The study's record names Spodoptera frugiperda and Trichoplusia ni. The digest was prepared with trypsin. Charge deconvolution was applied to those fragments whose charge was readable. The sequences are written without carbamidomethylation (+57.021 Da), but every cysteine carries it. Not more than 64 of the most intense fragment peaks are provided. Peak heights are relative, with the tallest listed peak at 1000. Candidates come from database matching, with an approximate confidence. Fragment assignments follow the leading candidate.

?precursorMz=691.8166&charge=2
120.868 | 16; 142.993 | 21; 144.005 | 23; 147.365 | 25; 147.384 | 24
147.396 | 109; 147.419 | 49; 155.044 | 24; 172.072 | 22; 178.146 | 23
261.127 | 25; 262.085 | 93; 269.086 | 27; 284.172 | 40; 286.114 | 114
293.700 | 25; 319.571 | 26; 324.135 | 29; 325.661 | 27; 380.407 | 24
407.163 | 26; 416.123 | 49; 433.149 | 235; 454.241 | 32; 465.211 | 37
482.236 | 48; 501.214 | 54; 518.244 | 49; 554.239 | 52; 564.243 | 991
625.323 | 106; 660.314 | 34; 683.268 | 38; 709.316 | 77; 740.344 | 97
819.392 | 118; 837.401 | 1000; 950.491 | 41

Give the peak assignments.
y2: 284.172
y5: 625.323
y6: 740.344
y7: 837.401
y8: 950.491
b2: 172.072
b3: 286.114
b4: 433.149
b2-NH3: 155.044
b3-NH3: 269.086
b4-NH3: 416.123
b5-CH4SO: 482.236
internal M[+15.9949]I: 261.127
internal NM[+15.9949]: 262.085
internal PN[+0.9840]GHF: 554.239

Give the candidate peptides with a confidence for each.
GNNM[+15.9949]IPN[+0.9840]GHFHK [very strong, 99%]

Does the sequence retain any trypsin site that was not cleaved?
Zero missed sites.

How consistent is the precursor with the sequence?
Expected m/z 691.8171; deviation -0.8 ppm.

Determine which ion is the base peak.
The identity of the m/z 837.401 peak is y7: the last 7 residues (PNGHFHK), charge 1+.

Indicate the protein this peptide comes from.
Large ribosomal subunit protein eL13 (RpL13, Q962U1, Spodoptera frugiperda), residues 4 to 15; number of other genes with the same peptide: 3.